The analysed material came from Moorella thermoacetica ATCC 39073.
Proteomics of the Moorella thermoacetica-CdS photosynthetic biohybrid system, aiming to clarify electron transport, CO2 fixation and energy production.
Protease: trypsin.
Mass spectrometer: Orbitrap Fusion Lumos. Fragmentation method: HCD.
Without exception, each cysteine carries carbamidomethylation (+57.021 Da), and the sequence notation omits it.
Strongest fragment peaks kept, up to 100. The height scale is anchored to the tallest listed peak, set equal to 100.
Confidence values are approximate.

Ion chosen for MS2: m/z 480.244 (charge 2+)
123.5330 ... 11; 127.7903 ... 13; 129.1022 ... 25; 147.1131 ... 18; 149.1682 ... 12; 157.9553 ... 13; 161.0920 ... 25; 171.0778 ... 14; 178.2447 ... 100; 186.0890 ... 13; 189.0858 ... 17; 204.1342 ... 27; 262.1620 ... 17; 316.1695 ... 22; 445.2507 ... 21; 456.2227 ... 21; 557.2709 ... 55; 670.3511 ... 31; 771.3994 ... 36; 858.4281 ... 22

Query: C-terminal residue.
K, lysine.

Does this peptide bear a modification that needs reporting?
No, none to report.

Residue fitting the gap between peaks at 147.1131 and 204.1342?
The gap comes to 57.0211. The residue that fits is glycine (G), residue mass 57.0215.

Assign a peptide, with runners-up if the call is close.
{"TSTITHDGK": "99%"}

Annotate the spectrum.
y5 (557.2709); y7 (771.3994); y6 (670.3511); y2 (204.1342); a2 (161.0920); y1-H2O (129.1022); y8 (858.4281); y4 (456.2227); y1 (147.1131); b2 (189.0858); b2-H2O (171.0778)

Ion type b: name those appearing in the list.
b2.

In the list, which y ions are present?
y1, y2, y4, y5, y6, y7 and y8.

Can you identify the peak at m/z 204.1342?
The ion y2 gives the peak at m/z 204.1342; it corresponds to the last 2 residues (GK), charge 1+.

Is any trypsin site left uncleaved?
None were missed.